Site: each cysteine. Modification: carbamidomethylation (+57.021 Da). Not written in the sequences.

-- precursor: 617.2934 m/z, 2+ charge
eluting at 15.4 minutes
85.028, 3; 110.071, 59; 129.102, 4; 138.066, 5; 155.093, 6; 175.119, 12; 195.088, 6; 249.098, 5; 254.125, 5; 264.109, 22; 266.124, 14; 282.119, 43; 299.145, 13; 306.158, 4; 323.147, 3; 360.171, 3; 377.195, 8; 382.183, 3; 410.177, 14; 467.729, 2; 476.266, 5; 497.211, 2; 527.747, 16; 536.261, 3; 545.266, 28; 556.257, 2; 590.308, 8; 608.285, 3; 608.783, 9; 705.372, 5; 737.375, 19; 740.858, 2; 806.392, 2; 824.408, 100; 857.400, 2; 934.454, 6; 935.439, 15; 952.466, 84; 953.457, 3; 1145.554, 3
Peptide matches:
1. SGHQSFNVAMR, 0.99
Mods: none | Formula: C51H80N18O16S | Calculated mass: 1232.5720 Da | Mass error: +0.2 ppm | Matched intensity: 88% | Bond coverage: 9 of 10 | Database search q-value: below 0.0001 | Protein: Isocitrate dehydrogenase [NAD] subunit 1, mitochondrial (SMACR_01458, A0A8S8ZN47) | Protein's organism: Sordaria macrospora
Fragment assignments: {"imm. H": 110.071, "y1": 175.119, "internal GH": 195.088, "a3": 254.125, "b3-H2O": 264.109, "internal HQ": 266.124, "b3": 282.119, "y2": 306.158, "internal GHQ": 323.147, "y3-NH3": 360.171, "y3": 377.195, "a4": 382.183, "b4": 410.177, "y8-H2O++": 467.729, "y4": 476.266, "b5": 497.211, "y9-H2O++": 536.261, "y9++": 545.266, "y5": 590.308, "precursor-H2O++": 608.285, "precursor-NH3++": 608.783, "y6": 737.375, "y7-H2O": 806.392, "y7": 824.408, "y8-H2O": 934.454, "y8-NH3": 935.439, "y8": 952.466}

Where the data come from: Sample source (organism): Sordaria macrospora. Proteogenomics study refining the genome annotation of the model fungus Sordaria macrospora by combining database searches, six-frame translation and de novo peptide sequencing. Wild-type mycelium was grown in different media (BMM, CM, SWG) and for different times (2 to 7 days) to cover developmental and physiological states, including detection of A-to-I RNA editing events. Sample conditions: strain: R19027 (wild type); genotype: wild type; genome: PRJNA391581; material: mycelium; time: 7 days; medium: BMM liquid medium; method: trypsin digestion, pH 8. Enzyme used for proteolysis: trypsin.